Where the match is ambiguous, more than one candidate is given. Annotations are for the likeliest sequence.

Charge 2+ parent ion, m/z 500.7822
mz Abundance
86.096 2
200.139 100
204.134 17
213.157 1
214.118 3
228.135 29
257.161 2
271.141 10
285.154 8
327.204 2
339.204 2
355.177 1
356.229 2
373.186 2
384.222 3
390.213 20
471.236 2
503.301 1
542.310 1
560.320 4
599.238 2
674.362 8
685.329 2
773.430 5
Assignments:
y2 204.134
y3 390.213
y4 503.301
y5 560.320
y6 674.362
y7 773.430
b2 228.135
b3 327.204
y3-NH3 373.186
a2 200.139
internal VN 214.118
internal VNG 271.141
internal NGL 285.154
internal LVNG 384.222
internal NGLW 471.236
L/I immonium 86.096
Proposed peptide: [+57.0215]-GLVNGLWGK, probability 0.70
Observed mass: 999.550 Da

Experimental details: Digested with trypsin. These spectra were measured on timsTOF HT.